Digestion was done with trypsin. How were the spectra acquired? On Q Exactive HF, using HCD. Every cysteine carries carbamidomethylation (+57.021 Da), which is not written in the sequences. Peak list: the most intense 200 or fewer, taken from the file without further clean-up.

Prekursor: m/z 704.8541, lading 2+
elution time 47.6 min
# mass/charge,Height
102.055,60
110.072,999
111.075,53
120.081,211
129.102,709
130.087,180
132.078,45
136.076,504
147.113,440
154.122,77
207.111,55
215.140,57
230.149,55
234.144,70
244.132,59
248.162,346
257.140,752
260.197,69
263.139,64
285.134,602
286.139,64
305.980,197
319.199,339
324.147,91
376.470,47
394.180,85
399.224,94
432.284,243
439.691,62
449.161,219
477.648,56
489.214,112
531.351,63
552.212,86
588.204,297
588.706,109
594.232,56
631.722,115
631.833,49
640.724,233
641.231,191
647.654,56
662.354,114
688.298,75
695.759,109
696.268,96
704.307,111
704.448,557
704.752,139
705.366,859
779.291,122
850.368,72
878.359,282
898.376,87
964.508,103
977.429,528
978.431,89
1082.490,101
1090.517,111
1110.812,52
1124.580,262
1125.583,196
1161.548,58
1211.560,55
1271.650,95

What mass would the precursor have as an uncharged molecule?
Evaluating 2 × (m/z − 1.00728) gives 1407.694 Da.

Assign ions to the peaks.
147.113 y1
248.162 y2
319.199 y3
432.284 y4
531.351 y5
1124.580 y10
1271.650 y11
285.134 b2
779.291 b6
878.359 b7
439.691 b7++
977.429 b8
489.214 b8++
1090.517 b9
1161.548 b10
129.102 y1-H2O
130.087 y1-NH3
230.149 y2-H2O
324.147 b3-H2O
257.140 a2
850.368 a7
110.072 imm(H)
120.081 imm(F)
136.076 imm(Y)
111.075 imm(H) 13C
286.139 b2 13C
978.431 b8 13C
1125.583 y10 13C

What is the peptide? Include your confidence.
- HFGYNCVVIATK: 0.99

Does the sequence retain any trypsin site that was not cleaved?
None were missed.